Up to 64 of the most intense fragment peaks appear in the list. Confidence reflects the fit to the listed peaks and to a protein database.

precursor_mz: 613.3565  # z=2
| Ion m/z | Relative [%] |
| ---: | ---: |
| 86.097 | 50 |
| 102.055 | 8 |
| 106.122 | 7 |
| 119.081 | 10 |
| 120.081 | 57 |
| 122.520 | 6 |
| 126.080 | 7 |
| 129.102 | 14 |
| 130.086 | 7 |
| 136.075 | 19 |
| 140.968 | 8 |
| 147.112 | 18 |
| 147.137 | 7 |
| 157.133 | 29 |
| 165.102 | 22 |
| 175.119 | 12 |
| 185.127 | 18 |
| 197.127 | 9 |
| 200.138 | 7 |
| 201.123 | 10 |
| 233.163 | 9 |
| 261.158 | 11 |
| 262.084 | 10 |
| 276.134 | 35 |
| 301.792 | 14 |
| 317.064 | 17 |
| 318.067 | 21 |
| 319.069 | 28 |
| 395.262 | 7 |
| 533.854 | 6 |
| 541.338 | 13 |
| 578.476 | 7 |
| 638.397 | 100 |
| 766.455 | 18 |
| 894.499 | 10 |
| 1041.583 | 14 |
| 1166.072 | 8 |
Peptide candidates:
- AIFQQPPIGVR: 50%
- AIFQQPPLGVR: 50%
I/L variants: identical fragment masses.
Precursor neutral mass: 1224.698 Da
Fragment matches under the best match: y1 (175.119) | y5 (541.338) | y6 (638.397) | y7 (766.455) | y8 (894.499) | y9 (1041.583) | b2 (185.127) | a2 (157.133) | IF-CO internal (233.163) | IF internal (261.158) | FQ internal (276.134) | immonium L/I (86.097) | immonium F (120.081)

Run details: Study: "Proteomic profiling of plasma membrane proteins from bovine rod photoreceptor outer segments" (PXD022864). Species listed for the study: Bos taurus and Mus musculus. Conditions of this sample: material: retina serial section; section number: 5. The proteins underwent trypsin digestion. Tandem mass spectra were obtained on Q Exactive HF by means of HCD fragmentation.